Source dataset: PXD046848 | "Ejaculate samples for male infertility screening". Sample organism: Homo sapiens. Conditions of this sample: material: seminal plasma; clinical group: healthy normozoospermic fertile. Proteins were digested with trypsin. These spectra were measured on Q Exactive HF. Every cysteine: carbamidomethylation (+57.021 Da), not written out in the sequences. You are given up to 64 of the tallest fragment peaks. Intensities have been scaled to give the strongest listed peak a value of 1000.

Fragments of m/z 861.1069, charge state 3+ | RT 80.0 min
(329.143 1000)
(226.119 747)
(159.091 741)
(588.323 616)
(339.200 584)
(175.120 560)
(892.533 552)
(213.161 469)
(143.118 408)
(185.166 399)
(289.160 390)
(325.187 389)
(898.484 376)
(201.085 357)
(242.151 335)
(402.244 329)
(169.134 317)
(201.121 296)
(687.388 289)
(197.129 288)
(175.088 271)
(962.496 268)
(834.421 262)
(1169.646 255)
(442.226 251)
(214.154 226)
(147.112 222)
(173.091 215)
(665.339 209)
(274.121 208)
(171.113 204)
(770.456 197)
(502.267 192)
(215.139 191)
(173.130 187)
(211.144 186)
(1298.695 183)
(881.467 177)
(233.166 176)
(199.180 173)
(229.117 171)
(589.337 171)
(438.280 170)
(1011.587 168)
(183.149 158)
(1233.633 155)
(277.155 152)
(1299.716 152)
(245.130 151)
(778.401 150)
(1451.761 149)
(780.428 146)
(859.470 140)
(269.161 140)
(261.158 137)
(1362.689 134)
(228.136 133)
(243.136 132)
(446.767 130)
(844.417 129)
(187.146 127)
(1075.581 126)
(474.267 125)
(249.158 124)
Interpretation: AEQLPQIYYIEGTLQM(+15.99)VWINR
Conf.: 0.99
Alternatives: none
Theoretical neutral mass: 2580.3046 Da
Precursor mass error: -2.2 ppm
From protein: Zona pellucida-binding protein 1 (ZPBP, Q9BS86)
Protein positions: 281-301
Species: Homo sapiens
Neutral mass: 2580.299 Da
Order taken from the database: A1-E2, P5-I7, Y8-I10, G12-T13
Matched peaks:
y1	175.120
y2	289.160
y3	402.244
y4	588.323
y5	687.388
y6	834.421
y7	962.496
y8	1075.581
y10	1233.633
y11	1362.689
b2	201.085
b3	329.143
b4	442.226
b7	780.428
y7-CH4SO	898.484
a2	173.091
int QLP	339.200
int PQIY	502.267
immonium W	159.091